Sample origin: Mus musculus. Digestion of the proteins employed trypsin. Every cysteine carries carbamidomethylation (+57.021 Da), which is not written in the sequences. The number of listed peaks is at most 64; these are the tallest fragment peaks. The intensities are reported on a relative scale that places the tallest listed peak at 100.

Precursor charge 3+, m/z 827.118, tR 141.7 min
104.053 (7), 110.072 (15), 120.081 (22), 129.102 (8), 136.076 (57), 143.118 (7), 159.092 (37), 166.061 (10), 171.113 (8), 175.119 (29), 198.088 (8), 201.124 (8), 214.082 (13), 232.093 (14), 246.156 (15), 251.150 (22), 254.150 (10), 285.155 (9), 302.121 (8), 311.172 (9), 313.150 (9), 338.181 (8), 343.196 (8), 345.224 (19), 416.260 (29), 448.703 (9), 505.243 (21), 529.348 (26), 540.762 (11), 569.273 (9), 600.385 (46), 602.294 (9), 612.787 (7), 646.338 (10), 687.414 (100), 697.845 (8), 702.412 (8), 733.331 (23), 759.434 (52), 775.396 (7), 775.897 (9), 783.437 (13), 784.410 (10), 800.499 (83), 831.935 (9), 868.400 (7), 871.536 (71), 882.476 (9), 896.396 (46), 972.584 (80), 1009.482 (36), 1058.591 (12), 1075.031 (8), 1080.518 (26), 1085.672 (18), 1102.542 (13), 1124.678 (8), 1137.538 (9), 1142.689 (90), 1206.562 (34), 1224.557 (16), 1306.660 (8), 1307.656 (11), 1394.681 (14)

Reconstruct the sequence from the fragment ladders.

The precursor m/z of 827.118 at charge 3+ translates to a neutral mass of 2478.332 Da.

Reading from the C-terminal end, the y series starts at water plus a proton (19.018):
y1 175.119: +156.101 = R
y2 246.156: +71.037 = A
y3 345.224: +99.068 = V
y4 416.260: +71.036 = A
y5 529.348: +113.088 = L/I
y6 600.385: +71.037 = A
y7 687.414: +87.029 = S
y8 800.499: +113.085 = L/I
y9 871.536: +71.037 = A
y10 972.584: +101.048 = T
y11 1085.672: +113.088 = L/I
y12 1142.689: +57.017 = G
Remaining mass between the last y ion and MH+: 1336.65 = a gap, not read here

The b-ion series, read from the N-terminus, with a start of 1.007 (one proton):
b2 251.150: +250.143 = a gap that may be H + L/I (this step gives no order)
b3 338.181: +87.031 = S
b5 602.294: +264.113 = a gap that may be T + Y (this step gives no order)
b6 733.331: +131.037 = M
b7 896.396: +163.065 = Y
b8 1009.482: +113.086 = L/I
b9 1080.518: +71.036 = A
b10 1137.538: +57.020 = G
b ion 1394.681: +257.143 = a gap that may be E + K, or R + T (this step gives no order)

From b 1137.538, y 1142.689 and the neutral mass: 200.12 = a gap that may be L/I + S, or T + V (this step gives no order)

Combined: [gap 250.143]S[gap 264.113]MYLAG[gap 200.12]GLTALSALAVAR. These steps give only the mass of each gap. Read L as L or I.

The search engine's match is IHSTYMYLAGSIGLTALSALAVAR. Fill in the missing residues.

250.143: IH, 250.143 by calculation
264.113: TY, 264.111 by calculation
200.12: SI, 200.116 by calculation
Calculated mass 2478.330 Da; observed 2478.332 Da.

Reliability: 0.99
Fragment ions:
175.12: y1
246.16: y2
345.22: y3
416.26: y4
529.35: y5
600.39: y6
687.41: y7
800.50: y8
871.54: y9
972.58: y10
1085.67: y11
1142.69: y12
251.15: b2
338.18: b3
602.29: b5
733.33: b6
896.40: b7
448.70: b7²⁺
1009.48: b8
505.24: b8²⁺
1080.52: b9
540.76: b9²⁺
1137.54: b10
569.27: b10²⁺
612.79: b11²⁺
1394.68: b13
697.85: b13²⁺
1124.68: y12-H2O
1206.56: b11-H2O
868.40: a7
143.12: int(IG-CO)
171.11: int(IG)
201.12: int(SI)
343.20: int(GLTA)
104.05: Imm-M
110.07: Imm-H
136.08: Imm-Y